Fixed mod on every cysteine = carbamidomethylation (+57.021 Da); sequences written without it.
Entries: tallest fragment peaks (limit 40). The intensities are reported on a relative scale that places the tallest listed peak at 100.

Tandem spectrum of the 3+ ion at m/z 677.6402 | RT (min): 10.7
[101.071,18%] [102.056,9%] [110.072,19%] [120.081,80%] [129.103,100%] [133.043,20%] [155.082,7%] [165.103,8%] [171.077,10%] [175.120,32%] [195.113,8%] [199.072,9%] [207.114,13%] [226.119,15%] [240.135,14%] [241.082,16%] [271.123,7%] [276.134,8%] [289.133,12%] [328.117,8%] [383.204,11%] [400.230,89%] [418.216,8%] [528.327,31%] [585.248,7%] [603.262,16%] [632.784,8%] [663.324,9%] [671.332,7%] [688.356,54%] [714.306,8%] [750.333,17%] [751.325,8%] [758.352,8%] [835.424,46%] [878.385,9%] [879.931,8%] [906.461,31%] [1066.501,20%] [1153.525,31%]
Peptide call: KEEESFQSCAFCKPQR
Probability: 99%
Next best: -
Mods: only the fixed ones; Molecular formula: C85H131N25O29S2; Calculated monoisotopic mass: 2029.8986 Da; Bond coverage: 11 of 15; Protein: Gremlin-2 (GREM2, Q9H772); Residues: 112-127; Order not shown by the fragments: K1-E4, P14-Q15
Peak labels:
| m/z | ion |
|---|---|
| 101.071 | imm Q |
| 102.056 | imm E |
| 120.081 | imm F |
| 133.043 | imm C(cam) |
| 175.120 | y1+ |
| 226.119 | int PQ |
| 240.135 | b2-H2O+ |
| 276.134 | int FQ |
| 289.133 | int CK |
| 383.204 | y3-NH3+ |
| 400.230 | y3+ |
| 418.216 | y6++ |
| 528.327 | y4+ |
| 585.248 | b5-H2O+ |
| 603.262 | b5+ |
| 632.784 | y10-NH3++ |
| 671.332 | y5-NH3+ |
| 688.356 | y5+ |
| 750.333 | b6+ |
| 758.352 | y12++ |
| 835.424 | y6+ |
| 878.385 | b7+ |
| 906.461 | y7+ |
| 1066.501 | y8+ |
| 1153.525 | y9+ |

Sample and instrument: The sample under study is from Homo sapiens. Proteolysis was carried out with trypsin. The peptide ions were fragmented by HCD.